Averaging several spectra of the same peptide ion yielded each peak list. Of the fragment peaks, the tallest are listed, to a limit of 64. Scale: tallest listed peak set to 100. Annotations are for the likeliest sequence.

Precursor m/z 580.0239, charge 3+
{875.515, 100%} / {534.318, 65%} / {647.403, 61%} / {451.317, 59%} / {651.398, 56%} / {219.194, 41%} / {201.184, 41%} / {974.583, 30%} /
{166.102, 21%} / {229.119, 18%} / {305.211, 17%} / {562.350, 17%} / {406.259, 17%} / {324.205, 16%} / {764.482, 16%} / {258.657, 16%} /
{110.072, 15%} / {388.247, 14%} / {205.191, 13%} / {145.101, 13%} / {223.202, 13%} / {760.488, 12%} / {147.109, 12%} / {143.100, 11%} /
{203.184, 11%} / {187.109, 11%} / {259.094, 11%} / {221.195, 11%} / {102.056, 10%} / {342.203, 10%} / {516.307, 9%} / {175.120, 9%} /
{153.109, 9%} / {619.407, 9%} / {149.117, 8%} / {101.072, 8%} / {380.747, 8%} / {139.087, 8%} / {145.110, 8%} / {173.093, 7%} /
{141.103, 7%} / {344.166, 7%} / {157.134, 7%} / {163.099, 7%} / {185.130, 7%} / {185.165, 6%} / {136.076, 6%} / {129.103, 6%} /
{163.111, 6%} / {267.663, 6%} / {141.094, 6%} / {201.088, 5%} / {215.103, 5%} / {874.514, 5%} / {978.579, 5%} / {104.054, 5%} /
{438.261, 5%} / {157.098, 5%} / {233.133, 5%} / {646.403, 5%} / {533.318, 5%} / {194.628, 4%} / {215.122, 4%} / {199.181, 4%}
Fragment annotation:
| m/z | ion |
|---|---|
| 451.317 | y1 |
| 651.398 | y3 |
| 764.482 | y4 |
| 978.579 | y6 |
| 406.259 | b1 |
| 534.318 | b2 |
| 647.403 | b3 |
| 760.488 | b4 |
| 875.515 | b5 |
| 974.583 | b6 |
| 562.350 | y2-H2O |
| 516.307 | b2-H2O |
| 619.407 | a3 |
| 157.134 | internal IA-CO |
| 173.093 | internal AE-CO |
| 185.130 | internal IA |
| 187.109 | internal DV-CO |
| 201.088 | internal AE |
| 215.103 | internal DV |
| 229.119 | internal ID |
| 342.203 | internal LID |
| 101.072 | imm(Q) |
| 102.056 | imm(E) |
| 305.211 | cleaved tag |
Possible sequences:
* (itraq8)-TQLIDVIAEK(itraq8) 99%
Modifications: an iTRAQ 8-plex tag on the N-terminus and an iTRAQ 8-plex tag on K10
Elemental formula: C64[13C]14H136N18[15N]2O23
Bonds covered: 8 of 9
From protein: DNA-binding protein HU-alpha (hupA, P0ACF0)
Location: 4-13
Protein's organism: Escherichia coli
Residues the ladder does not order: A8-E9

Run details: Organism(s): Escherichia coli. The fragmentation method was HCD.